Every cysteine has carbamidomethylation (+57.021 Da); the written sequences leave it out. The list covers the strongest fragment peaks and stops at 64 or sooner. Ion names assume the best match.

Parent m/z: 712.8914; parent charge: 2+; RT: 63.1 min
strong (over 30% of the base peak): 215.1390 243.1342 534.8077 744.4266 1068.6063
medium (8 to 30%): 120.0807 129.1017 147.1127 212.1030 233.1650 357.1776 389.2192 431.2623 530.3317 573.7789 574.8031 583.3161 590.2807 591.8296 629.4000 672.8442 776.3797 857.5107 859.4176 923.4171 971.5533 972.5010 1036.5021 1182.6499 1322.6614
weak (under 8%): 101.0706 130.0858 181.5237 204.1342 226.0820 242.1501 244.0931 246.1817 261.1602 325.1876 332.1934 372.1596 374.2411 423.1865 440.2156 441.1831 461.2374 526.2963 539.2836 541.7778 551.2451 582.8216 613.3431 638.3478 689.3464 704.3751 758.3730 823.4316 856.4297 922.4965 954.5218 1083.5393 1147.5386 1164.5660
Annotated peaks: [(147.11, "y1"), (246.18, "y2"), (374.24, "y4"), (431.26, "y5"), (530.33, "y6"), (629.40, "y7"), (744.43, "y8"), (857.51, "y9"), (971.55, "y10"), (1068.61, "y11"), (534.81, "y11 2+"), (1182.65, "y12"), (591.83, "y12 2+"), (243.13, "b2"), (357.18, "b3"), (129.10, "y1-H2O"), (130.09, "y1-NH3"), (954.52, "y10-NH3"), (526.30, "y11-NH3 2+"), (582.82, "y12-H2O 2+"), (583.32, "y12-NH3 2+"), (551.25, "b5-NH3"), (215.14, "a2"), (704.38, "precursor-NH3 2+"), (212.10, "int(NP)"), (226.08, "int(EN-H2O)"), (244.09, "int(EN)"), (325.19, "int(PNL)"), (440.22, "int(PNLD)"), (539.28, "int(PNLDV)"), (638.35, "int(PNLDVV)")]
Assignment: LENPNLDVVGGAVK (secure)
Elemental formula: C62H105N17O21
Calculated monoisotopic mass: 1423.7671 Da
Error: +0.8 ppm
Measured neutral mass: 1423.768 Da
Stretches of unproven order: L1-E2, G11-A12
Likely also present: FLQLM[Oxidation]SVEEGAGK/2 at m/z 712.86, with y2 204.13, b2 261.16, y4 332.19, b3 389.22, y5 461.24, y6 590.28, y7 689.35, y8 776.38, y9 923.42, y10 1036.50, y11 1164.57

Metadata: Sample organism: Lathyrus oleraceus. Recorded for this sample: material: chloroplast membrane fraction; extract: sucrose gradient membrane fraction, in-gel tryptic digest. Digest: trypsin. Acquired on Orbitrap Eclipse.